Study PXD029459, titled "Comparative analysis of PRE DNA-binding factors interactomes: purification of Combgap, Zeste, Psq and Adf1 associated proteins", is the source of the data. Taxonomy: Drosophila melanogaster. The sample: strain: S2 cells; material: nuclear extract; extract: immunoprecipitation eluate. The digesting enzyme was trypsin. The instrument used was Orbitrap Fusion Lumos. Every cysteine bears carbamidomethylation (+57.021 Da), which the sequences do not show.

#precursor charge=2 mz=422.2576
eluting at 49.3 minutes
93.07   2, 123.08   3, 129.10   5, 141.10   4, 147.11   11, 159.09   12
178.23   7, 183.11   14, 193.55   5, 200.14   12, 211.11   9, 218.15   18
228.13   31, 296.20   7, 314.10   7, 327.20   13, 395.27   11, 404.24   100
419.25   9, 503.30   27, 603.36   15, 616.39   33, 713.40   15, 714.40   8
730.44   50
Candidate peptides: {"LNLVWAK": "99%"}
Mods: none
Monoisotopic mass: 842.5014 Da
Matched intensity: 79%
Cleavages seen: 6 of 6
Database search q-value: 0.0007
Observed mass: 842.501 Da
Fragment annotation:
- 404.24: y3
- 730.44: y6
- 616.39: y5
- 228.13: b2
- 503.30: y4
- 218.15: y2
- 713.40: y6-NH3
- 327.20: int NLV
- 200.14: a2
- 159.09: immonium W
- 147.11: y1
- 211.11: b2-NH3
- 129.10: y1-H2O